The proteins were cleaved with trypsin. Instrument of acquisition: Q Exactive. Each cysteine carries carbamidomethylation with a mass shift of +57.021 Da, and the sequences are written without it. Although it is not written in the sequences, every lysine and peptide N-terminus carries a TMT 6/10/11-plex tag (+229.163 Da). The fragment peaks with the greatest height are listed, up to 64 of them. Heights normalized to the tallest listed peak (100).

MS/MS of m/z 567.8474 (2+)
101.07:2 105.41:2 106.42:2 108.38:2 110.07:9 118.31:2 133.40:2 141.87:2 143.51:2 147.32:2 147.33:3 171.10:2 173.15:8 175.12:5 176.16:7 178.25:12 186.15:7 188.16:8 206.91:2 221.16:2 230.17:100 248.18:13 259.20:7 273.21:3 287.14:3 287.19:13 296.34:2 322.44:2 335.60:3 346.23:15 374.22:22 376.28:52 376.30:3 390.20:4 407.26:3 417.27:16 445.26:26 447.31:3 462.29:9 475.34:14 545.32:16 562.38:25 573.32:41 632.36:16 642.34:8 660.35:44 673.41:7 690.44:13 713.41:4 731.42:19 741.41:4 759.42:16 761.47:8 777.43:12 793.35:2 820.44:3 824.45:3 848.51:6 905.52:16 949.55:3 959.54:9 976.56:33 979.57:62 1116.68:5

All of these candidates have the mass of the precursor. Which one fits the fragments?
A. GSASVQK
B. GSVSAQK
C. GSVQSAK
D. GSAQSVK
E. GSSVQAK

Which one? D, GSAQSVK. Count the b and y ions that match: 8 for A, 6 for B, 7 for C, 12 for D and 7 for E.

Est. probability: 0.99
Annotation: 230.17 (whole tag), 376.28 (y1), 660.35 (b5), 573.32 (b4), 445.26 (b3), 562.38 (y3), 374.22 (b2), 731.42 (a6), 759.42 (b6), 417.27 (a3), 632.36 (a5), 545.32 (a4), 346.23 (a2), 475.34 (y2), 690.44 (y4), 287.19 (b1), 642.34 (b5-18), 761.47 (y5), 673.41 (y4-17), 259.20 (a1), 848.51 (y6), 741.41 (b6-18), 287.14 (internal-SAQ), 101.07 (immonium Q)